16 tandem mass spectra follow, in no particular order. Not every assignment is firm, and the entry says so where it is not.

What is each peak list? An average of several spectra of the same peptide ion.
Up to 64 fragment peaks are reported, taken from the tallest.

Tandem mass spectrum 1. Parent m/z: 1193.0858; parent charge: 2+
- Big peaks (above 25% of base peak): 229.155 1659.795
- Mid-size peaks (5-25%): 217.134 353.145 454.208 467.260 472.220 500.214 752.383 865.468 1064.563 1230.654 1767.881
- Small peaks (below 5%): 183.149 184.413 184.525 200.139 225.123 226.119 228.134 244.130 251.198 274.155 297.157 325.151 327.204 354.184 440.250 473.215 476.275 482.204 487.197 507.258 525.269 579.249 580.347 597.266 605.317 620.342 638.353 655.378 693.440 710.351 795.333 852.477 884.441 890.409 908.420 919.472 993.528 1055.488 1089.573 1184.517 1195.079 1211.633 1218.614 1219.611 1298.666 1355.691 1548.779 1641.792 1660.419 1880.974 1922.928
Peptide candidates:
1. MTESFAQLFEESLKEIETRP (confidence 90%)
Monoisotopic mass: 2384.1570 Da
Peak annotations:
908.420 → b8
1641.792 → b14
890.409 → b8-H2O
795.333 → b7
1184.517 → b10
1055.488 → b9

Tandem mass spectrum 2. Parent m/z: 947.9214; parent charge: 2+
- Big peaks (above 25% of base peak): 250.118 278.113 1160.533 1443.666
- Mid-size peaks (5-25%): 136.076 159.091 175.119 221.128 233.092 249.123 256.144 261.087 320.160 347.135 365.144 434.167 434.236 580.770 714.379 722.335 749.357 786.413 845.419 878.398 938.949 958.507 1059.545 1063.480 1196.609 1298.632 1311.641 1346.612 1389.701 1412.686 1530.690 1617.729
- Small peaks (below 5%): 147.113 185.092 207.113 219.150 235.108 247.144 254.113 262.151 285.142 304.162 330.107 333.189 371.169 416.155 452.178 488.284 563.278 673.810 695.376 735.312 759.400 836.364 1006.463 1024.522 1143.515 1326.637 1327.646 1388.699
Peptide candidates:
1. NYSSPWPGQEWETASR (confidence 99%)
Monoisotopic mass: 1893.8282 Da
Peak annotations:
1160.533 → y10
250.118 → a2
1443.666 → y12
278.113 → b2
136.076 → imm(Y)
347.135 → b3-H2O
175.119 → y1
580.770 → y10 2+
434.167 → b4-H2O
1617.729 → y14
1530.690 → y13
749.357 → y6
159.091 → imm(W)
1063.480 → y9
878.398 → y7
722.335 → y12 2+
434.236 → y4
1346.612 → y11
365.144 → b3
261.087 → b2-NH3
262.151 → y2
563.278 → y5
673.810 → y11 2+
1006.463 → y8
371.169 → SPW internal
333.189 → y3
185.092 → SP internal
452.178 → b4
735.312 → b6
1143.515 → y10-NH3

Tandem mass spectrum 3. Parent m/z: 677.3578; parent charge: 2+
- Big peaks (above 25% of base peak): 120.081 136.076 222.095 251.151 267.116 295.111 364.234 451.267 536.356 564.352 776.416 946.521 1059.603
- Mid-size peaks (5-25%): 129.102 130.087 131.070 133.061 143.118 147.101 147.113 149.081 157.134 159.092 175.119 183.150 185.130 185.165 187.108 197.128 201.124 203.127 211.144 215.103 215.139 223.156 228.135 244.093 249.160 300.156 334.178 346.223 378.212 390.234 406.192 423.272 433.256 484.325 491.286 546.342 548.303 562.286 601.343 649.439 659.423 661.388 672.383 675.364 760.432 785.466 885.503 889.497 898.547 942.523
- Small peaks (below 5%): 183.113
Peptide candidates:
1. MYIGIDLGTSGVK (confidence 99%)
Monoisotopic mass: 1352.7010 Da
Peak annotations:
267.116 → a2
946.521 → y10
295.111 → b2
136.076 → imm(Y)
776.416 → y8
1059.603 → y11
661.388 → y7
548.303 → y6
147.113 → y1
129.102 → y1-H2O
390.234 → y4
130.087 → y1-NH3
889.497 → y9
491.286 → y5
334.178 → YIG internal

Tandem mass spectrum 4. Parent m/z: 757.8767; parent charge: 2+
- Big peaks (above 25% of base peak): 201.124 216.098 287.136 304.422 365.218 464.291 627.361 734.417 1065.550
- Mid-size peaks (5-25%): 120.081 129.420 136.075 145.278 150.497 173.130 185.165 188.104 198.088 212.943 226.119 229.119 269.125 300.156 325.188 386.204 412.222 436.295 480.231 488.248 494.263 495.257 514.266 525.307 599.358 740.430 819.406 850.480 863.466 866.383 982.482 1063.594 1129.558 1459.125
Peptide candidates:
1. NTAVFVQQFWM[Oxidation]K (confidence 90%)
Monoisotopic mass: 1513.7388 Da
Peak annotations:
216.098 → b2
287.136 → b3
1065.550 → y8-CH4SO
269.125 → b3-H2O
1129.558 → y8
120.081 → imm(F)
386.204 → b4
982.482 → y7
198.088 → b2-H2O
819.406 → y6-CH4SO
480.231 → y3
866.383 → y6-NH3
188.104 → a2

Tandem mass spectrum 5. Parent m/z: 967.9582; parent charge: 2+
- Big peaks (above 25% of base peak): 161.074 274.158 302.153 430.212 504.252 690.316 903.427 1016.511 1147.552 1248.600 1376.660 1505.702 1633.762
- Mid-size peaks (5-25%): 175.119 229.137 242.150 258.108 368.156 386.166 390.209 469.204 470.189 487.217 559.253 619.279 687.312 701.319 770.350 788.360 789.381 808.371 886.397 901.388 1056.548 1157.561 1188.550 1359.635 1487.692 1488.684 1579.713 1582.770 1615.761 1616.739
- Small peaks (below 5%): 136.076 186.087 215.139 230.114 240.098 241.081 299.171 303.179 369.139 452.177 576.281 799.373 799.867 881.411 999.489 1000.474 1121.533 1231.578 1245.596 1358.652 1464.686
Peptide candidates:
1. NAIGN[Deamidated]YITSGELPDENAR (confidence 90%)
Monoisotopic mass: 1933.9017 Da
Peak annotations:
175.119 → y1
1579.713 → y14
1188.550 → y11
701.319 → y6
1121.533 → b11
186.087 → b2
1464.686 → y13
299.171 → b3
1000.474 → y9
136.076 → imm(Y)

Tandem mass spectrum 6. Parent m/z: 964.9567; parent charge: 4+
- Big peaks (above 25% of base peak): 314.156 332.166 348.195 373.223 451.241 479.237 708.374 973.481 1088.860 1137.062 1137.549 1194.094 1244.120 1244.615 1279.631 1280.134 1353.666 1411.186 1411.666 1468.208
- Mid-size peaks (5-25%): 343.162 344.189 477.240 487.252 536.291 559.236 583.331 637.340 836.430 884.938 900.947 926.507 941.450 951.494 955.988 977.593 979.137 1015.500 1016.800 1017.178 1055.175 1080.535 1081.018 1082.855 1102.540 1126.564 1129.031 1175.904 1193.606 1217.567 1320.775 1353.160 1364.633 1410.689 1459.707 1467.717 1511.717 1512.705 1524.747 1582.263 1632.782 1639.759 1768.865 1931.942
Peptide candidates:
1. MTVFITDLN[Deamidated]DFATIN[Deamidated]EVYKQFFDEHQATYPTR (confidence 98%)
Monoisotopic mass: 3855.7978 Da
Peak annotations:
314.156 → b3-H2O
1280.134 → y21 2+
1244.615 → y20 2+
1137.549 → y18 2+
332.166 → b3
1353.666 → y22 2+
1411.186 → y23 2+
1411.666 → y23 2+ M+1
479.237 → b4
1194.094 → y19 2+
451.241 → a4
373.223 → y3
973.481 → y8
708.374 → y6
348.195 → TVF internal
836.430 → y7
1017.178 → y25 3+
1102.540 → y9
1512.705 → y12 M+1
1511.717 → y12
1217.567 → y10
637.340 → y5
1364.633 → y11
1639.759 → y13
536.291 → y4
477.240 → FITD internal
1015.500 → y16 2+
1459.707 → y24-H2O 2+
1129.031 → y18-NH3 2+
1175.904 → y29 3+
487.252 → y8 2+

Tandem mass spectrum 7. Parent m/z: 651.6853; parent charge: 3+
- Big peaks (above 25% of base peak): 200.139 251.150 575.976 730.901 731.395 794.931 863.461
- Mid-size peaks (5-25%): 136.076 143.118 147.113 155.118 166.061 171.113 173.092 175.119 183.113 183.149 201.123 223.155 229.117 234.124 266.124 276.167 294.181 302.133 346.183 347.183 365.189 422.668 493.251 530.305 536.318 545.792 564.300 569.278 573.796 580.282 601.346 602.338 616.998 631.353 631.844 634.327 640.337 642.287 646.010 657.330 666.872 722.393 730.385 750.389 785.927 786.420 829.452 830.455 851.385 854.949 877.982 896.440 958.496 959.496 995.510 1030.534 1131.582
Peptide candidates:
1. NIHQQALRELVASGFNR (confidence 99%)
Monoisotopic mass: 1952.0340 Da
Peak annotations:
794.931 → y14 2+
575.976 → y15 3+
731.395 → b13 2+ M+1
730.901 → b13 2+
200.139 → a2
251.150 → IH internal
175.119 → y1
750.389 → y7
602.338 → b10 2+
786.420 → y14-NH3 2+
1131.582 → y10-NH3
666.872 → y12 2+
347.183 → b3-H2O
143.118 → VA-CO internal
646.010 → precursor-NH3 3+
545.792 → b9 2+
580.282 → y5
365.189 → b3
171.113 → VA internal
722.393 → b13-NH3 2+
223.155 → IH-CO internal
854.949 → y15-NH3 2+
631.844 → y11 2+ M+1
493.251 → b4
266.124 → HQ internal
631.353 → y11 2+
785.927 → y14-H2O 2+

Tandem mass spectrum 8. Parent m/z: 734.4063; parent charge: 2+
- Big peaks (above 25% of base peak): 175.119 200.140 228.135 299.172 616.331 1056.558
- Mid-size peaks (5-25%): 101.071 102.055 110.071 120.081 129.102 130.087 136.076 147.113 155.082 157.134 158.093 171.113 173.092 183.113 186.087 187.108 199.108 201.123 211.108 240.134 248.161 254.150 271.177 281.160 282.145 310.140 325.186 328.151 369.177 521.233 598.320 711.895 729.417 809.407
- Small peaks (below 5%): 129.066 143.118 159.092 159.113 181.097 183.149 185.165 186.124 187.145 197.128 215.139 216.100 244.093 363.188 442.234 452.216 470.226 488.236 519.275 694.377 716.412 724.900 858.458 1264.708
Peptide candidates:
1. NLAIPTELPGVDTK (confidence 99%)
Monoisotopic mass: 1466.7981 Da
Peak annotations:
228.135 → b2
299.172 → b3
616.331 → y6
1056.558 → y10
200.140 → a2
369.177 → PGVD internal
129.102 → y1-H2O
328.151 → PTE internal
729.417 → y7
147.113 → y1
271.177 → a3
282.145 → b3-NH3
211.108 → b2-NH3
310.140 → PTE-H2O internal
598.320 → y6-H2O
171.113 → PT-CO internal
248.161 → y2
155.082 → PG internal
199.108 → PT internal
102.055 → imm(E)
281.160 → b3-H2O
254.150 → PGV internal
130.087 → y1-NH3
858.458 → y8
363.188 → y3
519.275 → y5
181.097 → PT-H2O internal
470.226 → PGVDT internal

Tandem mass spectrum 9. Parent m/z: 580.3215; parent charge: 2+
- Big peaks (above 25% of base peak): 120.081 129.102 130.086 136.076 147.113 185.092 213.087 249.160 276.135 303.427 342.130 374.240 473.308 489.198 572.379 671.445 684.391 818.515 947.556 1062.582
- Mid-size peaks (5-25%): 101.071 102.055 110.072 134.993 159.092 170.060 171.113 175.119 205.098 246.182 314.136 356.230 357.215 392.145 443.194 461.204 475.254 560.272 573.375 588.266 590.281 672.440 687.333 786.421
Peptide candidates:
1. PDEFVVVQVK (confidence 99%)
Monoisotopic mass: 1158.6285 Da
Peak annotations:
213.087 → b2
342.130 → b3
572.379 → y5
671.445 → y6
1062.582 → y9
129.102 → y1-H2O
185.092 → a2
120.081 → imm(F)
947.556 → y8
147.113 → y1
818.515 → y7
473.308 → y4
489.198 → b4
374.240 → y3
130.086 → y1-NH3
101.071 → imm(Q)
246.182 → y2
588.266 → b5
687.333 → b6
461.204 → a4
357.215 → y3-NH3
560.272 → a5
392.145 → DEF internal
672.440 → y6 M+1
356.230 → y3-H2O
102.055 → imm(E)
573.375 → y5 M+1
314.136 → a3
475.254 → EFVV internal

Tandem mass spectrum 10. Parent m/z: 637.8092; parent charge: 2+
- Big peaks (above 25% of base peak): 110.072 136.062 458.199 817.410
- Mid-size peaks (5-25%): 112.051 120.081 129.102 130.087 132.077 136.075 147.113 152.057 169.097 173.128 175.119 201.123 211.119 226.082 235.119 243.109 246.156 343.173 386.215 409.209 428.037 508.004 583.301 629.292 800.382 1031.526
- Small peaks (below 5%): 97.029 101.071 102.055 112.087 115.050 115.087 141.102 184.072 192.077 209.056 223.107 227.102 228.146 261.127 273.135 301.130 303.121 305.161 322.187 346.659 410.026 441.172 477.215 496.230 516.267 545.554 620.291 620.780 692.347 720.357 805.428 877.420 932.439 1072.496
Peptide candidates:
1. N[Deamidated]QPELSEDTIK (confidence 90%)
Monoisotopic mass: 1273.6038 Da
Peak annotations:
1031.526 → y9
129.102 → y1-H2O
147.113 → y1
629.292 → precursor-NH3 2+
226.082 → b2-H2O
130.087 → y1-NH3
805.428 → y7
516.267 → y9 2+
101.071 → imm(Q)
692.347 → y6
102.055 → imm(E)

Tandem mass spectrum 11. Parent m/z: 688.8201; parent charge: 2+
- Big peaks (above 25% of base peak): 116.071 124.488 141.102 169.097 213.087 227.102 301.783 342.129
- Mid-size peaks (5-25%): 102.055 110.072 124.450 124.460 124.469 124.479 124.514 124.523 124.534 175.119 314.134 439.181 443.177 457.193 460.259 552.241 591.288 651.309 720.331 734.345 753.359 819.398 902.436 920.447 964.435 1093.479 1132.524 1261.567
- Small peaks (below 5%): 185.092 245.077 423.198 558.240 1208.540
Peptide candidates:
1. PAPSTHEVTPDEP (confidence 99%)
Monoisotopic mass: 1375.6256 Da
Peak annotations:
116.071 → y1
342.129 → y3-H2O
141.102 → a2
227.102 → y2-H2O
169.097 → b2
213.087 → PD internal
920.447 → b9
457.193 → y4
819.398 → b8
651.309 → PSTHEV internal
720.331 → b7
902.436 → b9-H2O
552.241 → PSTHE internal
314.134 → TPD internal
1093.479 → y10-H2O
1261.567 → b12
443.177 → TPDE internal
102.055 → imm(E)
1132.524 → b11
439.181 → y4-H2O
110.072 → imm(H)
591.288 → b6
558.240 → y5
185.092 → PS internal
1208.540 → y11
423.198 → PSTH internal
245.077 → DE internal

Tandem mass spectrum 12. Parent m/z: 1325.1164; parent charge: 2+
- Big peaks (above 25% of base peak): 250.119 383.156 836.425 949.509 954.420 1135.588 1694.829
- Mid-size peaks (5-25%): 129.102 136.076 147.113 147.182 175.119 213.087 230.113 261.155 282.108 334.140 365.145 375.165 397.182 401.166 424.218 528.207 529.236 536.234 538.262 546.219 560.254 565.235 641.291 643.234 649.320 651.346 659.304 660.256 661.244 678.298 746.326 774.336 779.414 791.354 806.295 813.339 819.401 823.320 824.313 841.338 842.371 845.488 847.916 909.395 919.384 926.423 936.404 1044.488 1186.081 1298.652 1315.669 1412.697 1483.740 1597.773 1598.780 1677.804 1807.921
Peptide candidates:
1. N[Deamidated]YPDSTYLPNANYWLGQLNYNK (confidence 60%)
2. NYPDSTYLPN[Deamidated]ANYWLGQLNYNK (confidence 40%)
The doubt is over which residue is modified.
Peak annotations for the leading candidate:
1694.829 → y14
836.425 → y7
949.509 → y8
1135.588 → y9
538.262 → y4
651.346 → y5
261.155 → y2
136.076 → imm(Y)
1677.804 → y14-NH3
1807.921 → y15
424.218 → y3
213.087 → PD internal
401.166 → PDST internal
1298.652 → y10
1412.697 → y11
824.313 → b7-H2O
129.102 → y1-H2O
560.254 → PNANY internal
746.326 → PNANYW internal
1483.740 → y12
819.401 → y7-NH3
661.244 → b6-H2O
1598.780 → y13 M+1
397.182 → PNAN internal
847.916 → y14 2+
147.113 → y1
1186.081 → y20 2+
1597.773 → y13

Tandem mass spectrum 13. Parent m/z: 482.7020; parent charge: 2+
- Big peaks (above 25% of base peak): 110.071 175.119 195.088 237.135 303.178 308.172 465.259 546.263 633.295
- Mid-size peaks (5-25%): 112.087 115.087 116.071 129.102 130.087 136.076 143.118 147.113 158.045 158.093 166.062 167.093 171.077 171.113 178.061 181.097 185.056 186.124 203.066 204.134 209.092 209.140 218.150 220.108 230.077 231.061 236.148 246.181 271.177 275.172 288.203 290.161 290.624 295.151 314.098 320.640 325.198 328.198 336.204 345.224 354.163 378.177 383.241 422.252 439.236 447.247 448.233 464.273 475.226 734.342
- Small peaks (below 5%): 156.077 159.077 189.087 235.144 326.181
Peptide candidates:
1. N[Deamidated]DTSAGDGAR (confidence 99%)
Monoisotopic mass: 963.3894 Da
Peak annotations:
175.119 → y1
303.178 → y3
633.295 → y7
546.263 → y6
475.226 → y5
158.093 → y1-NH3
231.061 → b2
734.342 → y8
203.066 → a2
112.087 → imm(R-NH3)
230.077 → GDG internal
314.098 → b3-H2O

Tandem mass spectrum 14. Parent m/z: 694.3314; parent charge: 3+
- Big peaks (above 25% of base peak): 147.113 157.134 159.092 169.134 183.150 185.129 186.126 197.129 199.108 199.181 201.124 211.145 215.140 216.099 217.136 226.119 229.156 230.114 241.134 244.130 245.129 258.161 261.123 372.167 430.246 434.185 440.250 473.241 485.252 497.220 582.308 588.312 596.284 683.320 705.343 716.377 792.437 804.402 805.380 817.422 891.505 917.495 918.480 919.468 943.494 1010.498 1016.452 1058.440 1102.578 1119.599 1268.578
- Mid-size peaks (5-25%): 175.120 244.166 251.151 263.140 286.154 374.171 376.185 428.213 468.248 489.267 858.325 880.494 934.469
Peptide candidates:
1. MVHEVSFEGFTTQSAPWK (confidence 99%)
Monoisotopic mass: 2079.9724 Da
Peak annotations:
430.246 → y3
159.092 → imm(W)
918.480 → y8
817.422 → y7
1016.452 → b9
596.284 → b5
147.113 → y1
497.220 → b4
716.377 → y6
919.468 → y8 M+1
683.320 → b6
588.312 → y5

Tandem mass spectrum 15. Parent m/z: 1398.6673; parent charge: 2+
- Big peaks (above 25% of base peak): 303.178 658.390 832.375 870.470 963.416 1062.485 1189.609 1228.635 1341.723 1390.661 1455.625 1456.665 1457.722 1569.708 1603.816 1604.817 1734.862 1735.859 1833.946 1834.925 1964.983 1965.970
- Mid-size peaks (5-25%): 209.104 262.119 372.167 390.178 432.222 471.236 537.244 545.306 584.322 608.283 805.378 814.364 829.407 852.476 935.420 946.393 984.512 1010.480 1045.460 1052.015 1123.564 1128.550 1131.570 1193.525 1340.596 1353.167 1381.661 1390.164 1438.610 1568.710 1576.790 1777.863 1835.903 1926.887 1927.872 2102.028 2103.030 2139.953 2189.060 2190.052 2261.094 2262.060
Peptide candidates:
1. NFQFASHMVMFDLPFNPDLLEQR (confidence 99%)
Monoisotopic mass: 2795.3200 Da
Peak annotations:
1228.635 → y10
1341.723 → y11
1735.859 → y14 M+1
658.390 → y5
870.470 → y7
1734.862 → y14
1062.485 → b9
963.416 → b8
1455.625 → b12
1604.817 → y13 M+1
1390.661 → precursor-NH3 2+ M+1
1603.816 → y13
303.178 → y2
1569.708 → b13 M+1
832.375 → b7
1568.710 → b13
390.178 → b3
1193.525 → b10
372.167 → b3-H2O
814.364 → b7-H2O
2190.052 → y18 M+1
2103.030 → y17 M+1
1390.164 → precursor-NH3 2+
984.512 → y8
1927.872 → b16 M+1
1340.596 → b11
935.420 → a8
545.306 → y4
2189.060 → y18
537.244 → b4
432.222 → y3
2102.028 → y17
1926.887 → b16
946.393 → b8-NH3
262.119 → b2
608.283 → b5
1045.460 → b9-NH3

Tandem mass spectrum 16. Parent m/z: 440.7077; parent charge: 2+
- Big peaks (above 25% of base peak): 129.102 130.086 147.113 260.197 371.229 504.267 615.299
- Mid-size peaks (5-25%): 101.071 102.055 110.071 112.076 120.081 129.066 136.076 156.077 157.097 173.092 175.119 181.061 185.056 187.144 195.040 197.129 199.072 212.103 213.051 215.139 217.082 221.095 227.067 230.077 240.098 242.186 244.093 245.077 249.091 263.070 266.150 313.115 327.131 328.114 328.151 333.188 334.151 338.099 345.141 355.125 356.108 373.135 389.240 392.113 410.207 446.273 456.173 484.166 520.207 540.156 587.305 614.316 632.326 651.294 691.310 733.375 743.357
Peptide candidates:
1. M[Oxidation]TQDELK (confidence 99%)
Monoisotopic mass: 879.4008 Da
Peak annotations:
147.113 → y1
129.102 → y1-H2O
130.086 → y1-NH3
260.197 → y2
504.267 → y4
615.299 → y5-NH3
371.229 → y3-H2O
632.326 → y5
355.125 → QDE-H2O internal
389.240 → y3
373.135 → QDE internal
102.055 → imm(E)
101.071 → imm(Q)
614.316 → y5-H2O
242.186 → y2-H2O
221.095 → a2
733.375 → y6
327.131 → TQD-H2O internal
345.141 → TQD internal
249.091 → b2

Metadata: The sample was sourced from Escherichia coli. Fragmentation method: HCD.